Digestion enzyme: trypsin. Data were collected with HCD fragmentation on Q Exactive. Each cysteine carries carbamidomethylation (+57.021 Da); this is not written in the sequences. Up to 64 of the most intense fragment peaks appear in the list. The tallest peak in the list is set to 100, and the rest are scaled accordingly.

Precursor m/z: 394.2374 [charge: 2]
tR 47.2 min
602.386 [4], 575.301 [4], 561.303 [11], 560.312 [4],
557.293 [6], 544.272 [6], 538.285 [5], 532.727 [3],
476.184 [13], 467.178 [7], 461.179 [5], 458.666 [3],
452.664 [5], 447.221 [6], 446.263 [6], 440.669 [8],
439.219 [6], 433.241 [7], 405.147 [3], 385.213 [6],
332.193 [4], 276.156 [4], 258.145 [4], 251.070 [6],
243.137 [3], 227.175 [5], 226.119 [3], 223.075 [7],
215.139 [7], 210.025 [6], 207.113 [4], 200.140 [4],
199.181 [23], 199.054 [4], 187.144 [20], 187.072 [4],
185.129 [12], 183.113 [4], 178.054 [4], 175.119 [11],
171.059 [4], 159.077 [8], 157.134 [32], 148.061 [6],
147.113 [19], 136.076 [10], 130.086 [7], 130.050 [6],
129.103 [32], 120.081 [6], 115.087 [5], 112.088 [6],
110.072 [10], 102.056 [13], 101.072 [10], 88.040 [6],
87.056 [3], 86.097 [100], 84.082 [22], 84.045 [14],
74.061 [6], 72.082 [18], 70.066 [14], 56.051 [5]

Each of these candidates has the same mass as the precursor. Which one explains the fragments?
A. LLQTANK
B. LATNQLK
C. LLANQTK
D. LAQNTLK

A
The b and y ion matches total 5 for A, 2 for B, 3 for C and 2 for D.

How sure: 90%
Annotated peaks: 86.10 imm(L/I) | 129.10 y1-H2O | 199.18 a2 | 84.08 imm(K-NH3) | 147.11 y1 | 84.05 imm(Q-NH3) | 561.30 y5 | 101.07 imm(Q) | 130.09 y1-NH3 | 433.24 y4 | 544.27 y5-NH3 | 74.06 imm(T) | 227.18 b2 | 332.19 y3 | 87.06 imm(N)